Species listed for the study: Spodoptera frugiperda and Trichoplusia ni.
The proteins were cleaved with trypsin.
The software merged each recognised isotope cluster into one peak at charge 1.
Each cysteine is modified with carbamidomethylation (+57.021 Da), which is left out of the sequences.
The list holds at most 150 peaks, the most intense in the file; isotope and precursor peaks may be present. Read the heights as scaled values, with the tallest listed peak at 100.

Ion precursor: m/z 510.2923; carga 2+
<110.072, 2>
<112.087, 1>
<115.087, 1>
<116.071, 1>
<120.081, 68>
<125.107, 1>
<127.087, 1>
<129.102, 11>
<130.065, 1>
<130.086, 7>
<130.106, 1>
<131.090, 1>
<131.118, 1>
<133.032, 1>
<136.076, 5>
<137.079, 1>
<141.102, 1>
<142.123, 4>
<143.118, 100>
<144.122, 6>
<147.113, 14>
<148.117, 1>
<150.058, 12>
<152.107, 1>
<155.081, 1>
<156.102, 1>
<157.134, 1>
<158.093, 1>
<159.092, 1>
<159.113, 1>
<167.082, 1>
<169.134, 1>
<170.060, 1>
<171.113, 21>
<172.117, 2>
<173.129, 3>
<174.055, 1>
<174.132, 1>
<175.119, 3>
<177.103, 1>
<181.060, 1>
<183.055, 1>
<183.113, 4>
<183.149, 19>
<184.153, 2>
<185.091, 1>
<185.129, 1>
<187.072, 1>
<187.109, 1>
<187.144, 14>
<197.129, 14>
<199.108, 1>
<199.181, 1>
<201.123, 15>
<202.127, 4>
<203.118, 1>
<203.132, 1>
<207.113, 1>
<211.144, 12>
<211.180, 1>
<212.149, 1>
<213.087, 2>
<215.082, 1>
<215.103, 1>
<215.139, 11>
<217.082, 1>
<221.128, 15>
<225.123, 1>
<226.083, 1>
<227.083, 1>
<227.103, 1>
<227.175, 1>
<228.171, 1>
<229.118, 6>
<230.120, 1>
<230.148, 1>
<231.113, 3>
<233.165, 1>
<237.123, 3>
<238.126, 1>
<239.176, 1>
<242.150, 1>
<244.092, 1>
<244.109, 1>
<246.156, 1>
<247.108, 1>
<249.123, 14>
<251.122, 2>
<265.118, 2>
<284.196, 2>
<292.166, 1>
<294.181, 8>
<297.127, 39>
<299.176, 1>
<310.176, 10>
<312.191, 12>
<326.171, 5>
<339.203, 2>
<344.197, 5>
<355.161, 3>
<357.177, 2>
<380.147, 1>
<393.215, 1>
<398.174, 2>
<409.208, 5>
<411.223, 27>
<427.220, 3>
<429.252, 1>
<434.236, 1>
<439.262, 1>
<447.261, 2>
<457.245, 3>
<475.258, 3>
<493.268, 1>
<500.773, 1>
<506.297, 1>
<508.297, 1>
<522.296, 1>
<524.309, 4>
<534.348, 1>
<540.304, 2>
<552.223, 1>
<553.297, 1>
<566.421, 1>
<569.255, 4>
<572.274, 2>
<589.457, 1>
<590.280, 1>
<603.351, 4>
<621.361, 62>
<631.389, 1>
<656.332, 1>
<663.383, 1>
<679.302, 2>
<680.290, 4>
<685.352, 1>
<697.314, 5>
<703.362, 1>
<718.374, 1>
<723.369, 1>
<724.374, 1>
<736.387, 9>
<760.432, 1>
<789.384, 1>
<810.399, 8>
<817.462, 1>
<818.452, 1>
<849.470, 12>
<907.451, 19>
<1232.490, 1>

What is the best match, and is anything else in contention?
GILDPITYK 99%

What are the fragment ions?
147.113 (y1) | 310.176 (y2) | 411.223 (y3) | 524.309 (y4) | 621.361 (y5) | 736.387 (y6) | 849.470 (y7) | 171.113 (b2) | 284.196 (b3) | 129.102 (y1-H2O) | 130.086 (y1-NH3) | 292.166 (y2-H2O) | 393.215 (y3-H2O) | 506.297 (y4-H2O) | 603.351 (y5-H2O) | 718.374 (y6-H2O) | 143.118 (a2) | 183.149 (PI-CO internal) | 185.091 (DP-CO internal) | 187.144 (IT-CO internal) | 197.129 (IT-H2O internal) | 199.181 (IL-CO internal) | 201.123 (LD-CO internal) | 211.144 (PI internal) | 213.087 (DP internal) | 215.139 (IT internal) | 227.175 (IL internal) | 229.118 (LD internal) | 237.123 (TY-CO internal) | 247.108 (TY-H2O internal) | 265.118 (TY internal) | 294.181 (PIT-H2O internal) | 312.191 (PIT internal) | 326.171 (LDP internal) | 427.220 (DPIT internal) | 475.258 (PITY internal) | 136.076 (Y immonium) | 130.106 (y1-H2O M+1) | 131.090 (y1-NH3 M+1) | 137.079 (Y immonium M+1) | 144.122 (a2 M+1) | 148.117 (y1 M+1) | 172.117 (b2 M+1) | 184.153 (PI-CO internal M+1) | 202.127 (LD-CO internal M+1) | 203.132 (LD-CO internal M+2) | 212.149 (PI internal M+1) | 230.120 (LD internal M+1) | 238.126 (TY-CO internal M+1)